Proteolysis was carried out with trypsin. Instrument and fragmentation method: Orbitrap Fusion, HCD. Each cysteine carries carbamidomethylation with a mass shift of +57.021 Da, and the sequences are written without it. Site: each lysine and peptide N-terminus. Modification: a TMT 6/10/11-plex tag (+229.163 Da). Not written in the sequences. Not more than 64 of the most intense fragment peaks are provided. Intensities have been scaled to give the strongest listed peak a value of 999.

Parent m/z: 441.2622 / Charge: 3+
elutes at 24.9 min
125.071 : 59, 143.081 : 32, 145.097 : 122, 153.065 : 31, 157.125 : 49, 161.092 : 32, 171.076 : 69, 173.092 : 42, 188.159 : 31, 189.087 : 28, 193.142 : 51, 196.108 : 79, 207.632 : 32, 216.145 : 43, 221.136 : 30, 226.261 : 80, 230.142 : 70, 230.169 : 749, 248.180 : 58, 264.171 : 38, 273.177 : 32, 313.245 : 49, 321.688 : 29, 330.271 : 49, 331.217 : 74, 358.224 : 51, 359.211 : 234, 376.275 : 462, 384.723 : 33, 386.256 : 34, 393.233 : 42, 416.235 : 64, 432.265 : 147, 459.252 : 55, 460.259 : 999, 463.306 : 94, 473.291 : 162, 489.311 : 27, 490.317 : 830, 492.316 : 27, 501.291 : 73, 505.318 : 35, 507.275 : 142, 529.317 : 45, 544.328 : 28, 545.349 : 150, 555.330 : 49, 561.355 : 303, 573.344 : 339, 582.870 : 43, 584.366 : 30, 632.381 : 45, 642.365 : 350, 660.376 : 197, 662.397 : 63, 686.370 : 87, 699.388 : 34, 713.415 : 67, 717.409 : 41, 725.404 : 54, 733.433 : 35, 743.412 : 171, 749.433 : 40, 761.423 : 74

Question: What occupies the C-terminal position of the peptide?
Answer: It is lysine (K).

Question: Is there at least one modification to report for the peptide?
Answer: Negative.

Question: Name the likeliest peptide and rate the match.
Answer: ETISTANK
Posterior probability: 99%

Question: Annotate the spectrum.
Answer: 145.097 (int TA-CO) | 161.092 (int ST-CO) | 171.076 (int ST-H2O) | 173.092 (int TA) | 189.087 (int ST) | 230.169 (cleaved tag) | 331.217 (a1+) | 359.211 (b1+) | 376.275 (y1+) | 432.265 (a2+) | 460.259 (b2+) | 473.291 (y2-NH3+) | 490.317 (y2+) | 544.328 (y3-NH3+) | 545.349 (a3+) | 555.330 (b3-H2O+) | 561.355 (y3+) | 573.344 (b3+) | 632.381 (a4+) | 642.365 (b4-H2O+) | 660.376 (b4+) | 662.397 (y4+) | 743.412 (b5-H2O+) | 749.433 (y5+) | 761.423 (b5+)

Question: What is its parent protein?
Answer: Kinetochore protein Spc25 (SPC25, Q9HBM1), residues 115 to 122.

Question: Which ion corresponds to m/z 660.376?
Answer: mz=660.376; ion=b4+; description=the first 4 residues (ETIS), charge 1+